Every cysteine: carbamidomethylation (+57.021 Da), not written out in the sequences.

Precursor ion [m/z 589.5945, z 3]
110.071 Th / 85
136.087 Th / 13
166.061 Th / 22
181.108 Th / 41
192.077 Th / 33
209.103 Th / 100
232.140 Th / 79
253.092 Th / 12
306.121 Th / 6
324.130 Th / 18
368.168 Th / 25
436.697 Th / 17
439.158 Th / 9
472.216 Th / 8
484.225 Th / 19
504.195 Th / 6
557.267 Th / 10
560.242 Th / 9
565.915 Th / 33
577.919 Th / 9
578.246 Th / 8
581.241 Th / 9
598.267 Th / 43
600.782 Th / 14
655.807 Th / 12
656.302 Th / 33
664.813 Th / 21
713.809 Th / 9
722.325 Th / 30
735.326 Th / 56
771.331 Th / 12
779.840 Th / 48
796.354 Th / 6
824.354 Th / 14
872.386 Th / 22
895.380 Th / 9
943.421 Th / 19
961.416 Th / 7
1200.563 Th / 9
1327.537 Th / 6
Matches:
1) AHDN[Deamidated]QSGLAHHNHDGR	very high
Modifications: deamidation on N4
Intensity explained: 89%
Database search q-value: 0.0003
Neutral mass: 1765.762 Da
Order not shown by the fragments: G7-L8, H13-D14, G15-R16
Fragment ions: b2 (209.103); imm. H (110.071); y2 (232.140); y6 (735.326); y14 2+ (779.840); y5 (598.267); a2 (181.108); y12-NH3 2+ (656.302); y15 3+ (565.915); y13 2+ (722.325); y6 2+ (368.168); y7 (872.386); y12 2+ (664.813); y8 (943.421); y4 (484.225); b3 (324.130); y7 2+ (436.697); y11 2+ (600.782); b8 (824.354); internal-HD (253.092); y14-NH3 2+ (771.331); y12-H2O 2+ (655.807); y10 2+ (557.267); b4 (439.158); b9 (895.380); y5-NH3 (581.241); y11 (1200.563); y13-NH3 2+ (713.809); y8 2+ (472.216); a8 (796.354); b3-H2O (306.121); internal-HNHD (504.195)

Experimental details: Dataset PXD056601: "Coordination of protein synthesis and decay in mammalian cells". organism=Mus musculus. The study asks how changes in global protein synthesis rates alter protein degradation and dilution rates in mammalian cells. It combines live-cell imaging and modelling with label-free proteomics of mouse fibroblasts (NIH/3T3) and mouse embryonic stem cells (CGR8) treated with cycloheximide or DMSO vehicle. The digestion used trypsin. The instrument was Orbitrap Exploris 480, and the fragmentation method was HCD.